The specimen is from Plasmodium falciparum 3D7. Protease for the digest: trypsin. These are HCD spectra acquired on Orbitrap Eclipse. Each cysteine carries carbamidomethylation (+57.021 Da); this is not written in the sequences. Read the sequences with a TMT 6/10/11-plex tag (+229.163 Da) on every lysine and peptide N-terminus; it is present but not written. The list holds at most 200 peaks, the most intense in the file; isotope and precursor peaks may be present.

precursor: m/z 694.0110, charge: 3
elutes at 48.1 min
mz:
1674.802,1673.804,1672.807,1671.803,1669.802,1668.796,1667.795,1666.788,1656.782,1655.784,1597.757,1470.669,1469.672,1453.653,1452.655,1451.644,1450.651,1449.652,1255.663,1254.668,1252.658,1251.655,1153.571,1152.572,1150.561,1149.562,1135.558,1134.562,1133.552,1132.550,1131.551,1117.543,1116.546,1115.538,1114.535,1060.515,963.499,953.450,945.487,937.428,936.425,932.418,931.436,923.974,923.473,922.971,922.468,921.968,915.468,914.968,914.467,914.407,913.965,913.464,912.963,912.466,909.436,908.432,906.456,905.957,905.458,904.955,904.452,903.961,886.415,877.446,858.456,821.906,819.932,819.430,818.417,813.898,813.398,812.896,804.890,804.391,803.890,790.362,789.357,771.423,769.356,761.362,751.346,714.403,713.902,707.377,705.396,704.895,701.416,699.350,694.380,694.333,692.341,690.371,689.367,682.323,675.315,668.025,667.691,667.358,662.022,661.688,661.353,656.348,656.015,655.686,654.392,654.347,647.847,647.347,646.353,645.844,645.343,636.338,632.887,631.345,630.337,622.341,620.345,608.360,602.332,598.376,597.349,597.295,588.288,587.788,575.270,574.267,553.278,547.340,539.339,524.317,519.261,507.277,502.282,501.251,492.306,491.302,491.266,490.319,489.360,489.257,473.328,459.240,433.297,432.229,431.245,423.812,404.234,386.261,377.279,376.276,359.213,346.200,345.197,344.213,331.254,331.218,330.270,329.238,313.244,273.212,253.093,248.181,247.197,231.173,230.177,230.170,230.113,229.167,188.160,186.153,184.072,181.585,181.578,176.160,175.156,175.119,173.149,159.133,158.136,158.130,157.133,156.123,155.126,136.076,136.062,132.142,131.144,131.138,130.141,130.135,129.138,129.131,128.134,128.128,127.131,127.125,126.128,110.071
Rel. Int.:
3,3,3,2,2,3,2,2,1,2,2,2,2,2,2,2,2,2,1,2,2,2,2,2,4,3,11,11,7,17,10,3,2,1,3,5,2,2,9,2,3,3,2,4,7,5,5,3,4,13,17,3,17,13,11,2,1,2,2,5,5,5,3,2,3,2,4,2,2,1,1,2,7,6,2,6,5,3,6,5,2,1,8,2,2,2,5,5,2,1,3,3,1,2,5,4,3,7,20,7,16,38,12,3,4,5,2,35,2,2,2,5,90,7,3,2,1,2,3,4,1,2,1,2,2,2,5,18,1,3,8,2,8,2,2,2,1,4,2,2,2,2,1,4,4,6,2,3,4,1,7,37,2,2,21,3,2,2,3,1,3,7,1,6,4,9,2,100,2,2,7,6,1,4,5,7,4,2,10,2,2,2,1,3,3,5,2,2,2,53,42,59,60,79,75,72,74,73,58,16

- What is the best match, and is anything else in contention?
  DNDTNFKS(+79.97)EDK
Estimated confidence: confident
Alternative assignments: none close

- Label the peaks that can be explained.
  m/z 126.128: tag reporter
m/z 127.125: tag reporter
m/z 127.131: tag reporter
m/z 128.128: tag reporter
m/z 128.134: tag reporter
m/z 129.131: tag reporter
m/z 129.138: tag reporter
m/z 130.135: tag reporter
m/z 130.141: tag reporter
m/z 131.138: tag reporter
m/z 131.144: tag reporter
m/z 132.142: tag reporter isotope
m/z 230.170: tag ion
m/z 231.173: tag ion isotope
m/z 345.197: b1
m/z 346.200: b1 isotope
m/z 376.276: y1
m/z 377.279: y1 isotope
m/z 431.245: a2
m/z 459.240: b2
m/z 491.302: y2
m/z 492.306: y2 isotope
m/z 574.267: b3
m/z 575.270: b3 isotope
m/z 597.349: y6-H3PO4²⁺
m/z 602.332: y3-H2O
m/z 620.345: y3
m/z 647.347: b7²⁺
m/z 647.847: b7²⁺ isotope
m/z 661.353: precursor-H3PO4³⁺
m/z 675.315: b4
m/z 689.367: y4-H3PO4
m/z 690.371: y4-H3PO4 isotope
m/z 704.895: y8-H3PO4²⁺
m/z 705.396: y8-H3PO4²⁺ isotope
m/z 761.362: a5
m/z 789.357: b5
m/z 790.362: b5 isotope
m/z 803.890: b10-H3PO4²⁺
m/z 804.391: b10-H3PO4²⁺ isotope
m/z 804.890: b10-H3PO4²⁺ 2nd isotope
m/z 819.430: y10-H3PO4²⁺
m/z 819.932: y10-H3PO4²⁺ isotope
m/z 908.432: a6
m/z 909.436: a6 isotope
m/z 936.425: b6
m/z 937.428: b6 isotope